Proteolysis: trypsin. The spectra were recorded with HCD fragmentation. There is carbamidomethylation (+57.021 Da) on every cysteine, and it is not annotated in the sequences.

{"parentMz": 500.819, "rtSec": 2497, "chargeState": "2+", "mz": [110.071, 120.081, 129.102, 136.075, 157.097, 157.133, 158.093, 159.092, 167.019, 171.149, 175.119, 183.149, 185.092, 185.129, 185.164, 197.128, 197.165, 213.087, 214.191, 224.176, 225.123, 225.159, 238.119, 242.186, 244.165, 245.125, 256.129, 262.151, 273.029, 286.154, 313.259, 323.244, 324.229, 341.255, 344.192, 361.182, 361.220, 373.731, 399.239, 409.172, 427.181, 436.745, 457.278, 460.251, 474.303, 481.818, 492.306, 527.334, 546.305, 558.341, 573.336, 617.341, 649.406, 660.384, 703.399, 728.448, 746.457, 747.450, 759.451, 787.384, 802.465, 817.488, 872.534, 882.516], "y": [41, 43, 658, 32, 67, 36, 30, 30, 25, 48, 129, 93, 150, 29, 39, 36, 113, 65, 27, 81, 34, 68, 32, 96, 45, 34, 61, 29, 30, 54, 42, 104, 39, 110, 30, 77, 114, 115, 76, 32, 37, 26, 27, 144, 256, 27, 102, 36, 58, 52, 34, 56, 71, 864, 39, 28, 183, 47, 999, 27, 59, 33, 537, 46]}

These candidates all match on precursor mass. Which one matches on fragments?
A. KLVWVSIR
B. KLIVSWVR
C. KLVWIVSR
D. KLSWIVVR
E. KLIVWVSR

Chosen: C (KLVWIVSR).

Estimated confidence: confident
Peak labels:
  158.093 y1-NH3
  159.092 immonium W
  175.119 y1
  214.191 a2
  224.176 b2-H2O
  225.159 b2-NH3
  242.186 b2
  245.125 y2-NH3
  262.151 y2
  286.154 internal VW
  313.259 a3
  323.244 b3-H2O
  324.229 b3-NH3
  341.255 b3
  344.192 y3-NH3
  361.220 y3
  399.239 internal LVW
  457.278 y4-NH3
  474.303 y4
  492.306 p-NH3^2+
  527.334 b4
  660.384 y5
  759.451 y6
  872.534 y7